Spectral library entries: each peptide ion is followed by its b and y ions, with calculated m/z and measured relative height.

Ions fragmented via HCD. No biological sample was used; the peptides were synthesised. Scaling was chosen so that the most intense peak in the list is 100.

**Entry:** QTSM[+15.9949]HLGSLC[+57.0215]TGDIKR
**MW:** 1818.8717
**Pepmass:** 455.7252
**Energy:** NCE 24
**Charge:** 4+
mz	Relative intensity [%]	annotation
175.119	6.5	y1
208.653	31.5	y3++
266.166	1.7	y4++
283.813	1.8	y7+++
294.677	6.2	y5++
303.214	7.0	y2
321.508	2.2	y8+++
345.201	15.9	y6++
357.666	2.1	b6++
407.220	3.1	y11+++
416.298	8.9	y3
425.216	43.8	y7++
452.907	19.7	y12+++
481.758	11.6	y8++
486.234	2.7	b9++
501.918	16.3	y13+++
525.274	26.7	y9++
530.929	67.9	y14+++
553.785	100.0	y10++
564.612	26.3	y15+++
588.346	21.4	y5
610.327	22.9	y11++
678.856	7.3	y12++
689.394	25.1	y6
849.425	12.0	y7
END

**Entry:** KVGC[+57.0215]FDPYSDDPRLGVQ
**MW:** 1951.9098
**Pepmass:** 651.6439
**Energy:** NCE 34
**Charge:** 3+
mz	Relative intensity [%]	annotation
147.076	30.2	y1
228.171	2.2	b2
246.145	2.5	y2
285.192	1.0	b3
303.166	0.4	y3
335.206	3.2	y6++
354.163	2.6	b6++
402.689	2.4	b7++
416.250	1.2	y4
445.223	4.0	b4
527.737	0.5	b9++
572.352	1.8	y5
592.291	6.3	b5
623.807	1.1	y11++
669.404	100.0	y6
691.290	0.6	b12++
707.318	44.4	b6
769.341	1.2	b13++
784.431	3.5	y7
804.371	7.9	b7
854.393	2.1	b15++
899.458	4.4	y8
903.928	1.1	b16++
967.434	5.3	b8
986.490	12.5	y9
1054.466	0.7	b9
1149.553	1.7	y10
1169.493	0.8	b10
1246.606	0.6	y11
1284.520	4.9	b11
END

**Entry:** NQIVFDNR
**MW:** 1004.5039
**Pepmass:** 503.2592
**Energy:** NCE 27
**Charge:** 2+
mz	Relative intensity [%]	annotation
175.119	1.7	y1
243.109	87.5	b2
276.132	0.3	y4++
289.162	26.6	y2
325.666	1.6	y5++
356.193	36.2	b3
382.208	0.5	y6++
404.189	10.5	y3
446.238	1.1	y7++
455.261	4.9	b4
551.257	48.3	y4
602.330	0.5	b5
650.326	100.0	y5
717.357	0.3	b6
763.410	88.0	y6
891.468	0.5	y7
END

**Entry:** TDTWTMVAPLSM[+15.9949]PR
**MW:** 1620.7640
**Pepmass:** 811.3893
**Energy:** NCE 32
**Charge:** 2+
mz	Relative intensity [%]	annotation
217.082	27.2	b2
272.172	15.4	y2
318.130	33.2	b3
504.209	5.4	b4
605.257	9.2	b5
716.376	100.0	y6
787.413	89.3	y7
886.482	62.9	y8
1017.522	46.9	y9
1118.570	49.8	y10
END

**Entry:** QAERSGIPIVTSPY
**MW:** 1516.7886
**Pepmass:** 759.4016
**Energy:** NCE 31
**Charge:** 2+
mz	Relative intensity [%]	annotation
182.081	1.8	y1
200.103	0.5	b2
279.134	100.0	y2
329.146	0.2	b3
366.166	13.3	y3
371.696	1.3	b7++
420.222	14.9	b8++
467.214	1.1	y4
476.764	8.5	b9++
485.247	0.7	b4
526.298	4.3	b10++
566.282	0.8	y5
572.279	0.3	b5
576.822	1.3	b11++
620.338	0.2	b12++
629.300	1.1	b6
659.854	0.3	y12++
742.384	24.5	b7
776.419	2.5	y7
839.437	0.4	b8
952.521	12.2	b9
1051.589	12.4	b10
1152.637	7.3	b11
1189.658	0.2	y11
1239.669	21.0	b12
1318.700	0.5	y12
END

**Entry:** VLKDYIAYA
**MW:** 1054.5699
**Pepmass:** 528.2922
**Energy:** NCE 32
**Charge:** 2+
mz	Relative intensity [%]	annotation
213.160	9.1	b2
253.118	100.0	y2
310.176	0.5	b5++
324.155	4.4	y3
341.255	2.4	b3
366.718	1.8	b6++
402.237	2.2	b7++
437.239	0.6	y4
456.282	9.5	b4
600.303	0.3	y5
619.345	14.3	b5
732.429	17.3	b6
803.466	53.3	b7
843.425	10.6	y7
956.509	3.1	y8
966.529	2.3	b8
END

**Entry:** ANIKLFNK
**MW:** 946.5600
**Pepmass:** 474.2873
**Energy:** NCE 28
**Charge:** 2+
mz	Relative intensity [%]	annotation
147.113	29.2	y1
186.087	100.0	b2
261.156	25.6	y2
261.158	25.6	y4++
299.171	16.1	b3
325.205	2.8	y5++
381.747	19.5	y6++
408.224	29.9	y3
427.266	5.2	b4
438.769	44.8	y7++
521.308	58.2	y4
540.350	16.7	b5
649.403	90.6	y5
687.419	15.5	b6
762.487	54.1	y6
801.462	10.1	b7
876.530	7.5	y7
END

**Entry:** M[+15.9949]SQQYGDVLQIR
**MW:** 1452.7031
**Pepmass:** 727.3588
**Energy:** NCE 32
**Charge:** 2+
mz	Relative intensity [%]	annotation
175.119	27.5	y1
235.075	24.8	b2
288.203	21.9	y2
363.133	42.7	b3
416.262	28.4	y3
482.267	1.1	y8++
491.192	18.4	b4
529.346	28.9	y4
628.414	45.6	y5
743.441	13.7	y6
800.462	100.0	y7
826.304	1.6	b7
963.526	82.0	y8
1091.584	42.9	y9
1219.643	10.4	y10
1306.675	6.8	y11
END

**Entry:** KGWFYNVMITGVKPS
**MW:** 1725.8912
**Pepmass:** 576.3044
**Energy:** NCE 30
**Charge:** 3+
mz	Relative intensity [%]	annotation
106.050	19.3	y1
186.124	4.4	b2
203.103	47.1	y2
294.671	12.9	y6++
331.198	31.8	y3
351.213	3.8	y7++
372.203	5.5	b3
398.692	7.7	b6++
430.266	5.5	y4
448.227	7.3	b7++
487.287	51.7	y5
519.271	17.1	b4
588.335	100.0	y6
620.813	4.8	b10++
682.335	13.8	b5
701.419	59.0	y7
796.378	52.1	b6
832.460	20.4	y8
895.446	90.7	b7
931.528	3.3	y9
1026.487	59.3	b8
1139.571	6.1	b9
END

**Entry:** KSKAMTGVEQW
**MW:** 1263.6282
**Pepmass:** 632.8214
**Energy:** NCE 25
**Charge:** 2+
mz	Relative intensity [%]	annotation
205.097	42.2	y1
216.134	4.9	b2
333.156	33.0	y2
344.229	5.7	b3
402.226	4.4	b8++
415.266	4.4	b4
462.198	10.5	y3
466.747	11.3	b9++
530.776	100.0	b10++
546.307	18.4	b5
618.288	4.8	y5
647.354	12.4	b6
704.376	5.8	b7
719.336	8.1	y6
803.444	53.0	b8
850.376	4.1	y7
932.487	73.1	b9
1049.508	6.3	y9
1060.546	59.7	b10
1136.541	21.3	y10
END

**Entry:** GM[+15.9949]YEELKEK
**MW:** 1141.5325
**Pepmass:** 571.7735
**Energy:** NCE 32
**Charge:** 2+
mz	Relative intensity [%]	annotation
147.113	17.5	y1
205.064	58.1	b2
276.155	16.2	y2
368.127	10.9	b3
404.250	23.6	y3
469.745	28.2	y7++
497.170	3.5	b4
517.334	21.6	y4
543.263	12.9	y8++
626.213	2.7	b5
646.377	32.1	y5
775.420	42.2	y6
938.483	100.0	y7
996.434	3.3	b8
END

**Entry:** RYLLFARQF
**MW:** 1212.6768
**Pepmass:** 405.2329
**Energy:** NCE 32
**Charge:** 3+
mz	Relative intensity [%]	annotation
166.086	14.2	y1
320.172	42.3	b2
433.256	85.7	b3
450.246	15.9	y3
521.283	100.0	y4
546.340	55.2	b4
668.352	75.0	y5
END

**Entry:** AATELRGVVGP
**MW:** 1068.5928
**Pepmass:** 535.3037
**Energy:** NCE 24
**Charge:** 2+
mz	Relative intensity [%]	annotation
116.071	34.4	y1
143.081	5.8	b2
173.092	94.9	y2
244.129	7.8	b3
272.160	24.4	y3
464.267	19.4	y9++
477.772	5.9	b10++
584.352	7.8	y6
697.436	11.5	y7
798.447	45.6	b8
826.478	10.8	y8
897.515	100.0	b9
927.526	19.1	y9
954.537	42.1	b10
END

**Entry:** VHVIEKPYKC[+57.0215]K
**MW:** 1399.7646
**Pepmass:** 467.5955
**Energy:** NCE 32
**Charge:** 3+
mz	Relative intensity [%]	annotation
147.113	5.6	y1
237.135	100.0	b2
307.143	22.0	y2
336.203	34.0	b3
348.181	37.5	y5++
412.228	12.2	y6++
435.238	23.8	y3
449.287	8.3	b4
476.750	6.3	y7++
533.292	26.6	y8++
578.330	7.8	b5
582.826	53.1	y9++
598.302	15.8	y4
651.355	11.2	y10++
695.354	62.3	y5
706.425	1.4	b6
823.449	9.8	y6
952.492	17.4	y7
1065.576	5.3	y8
END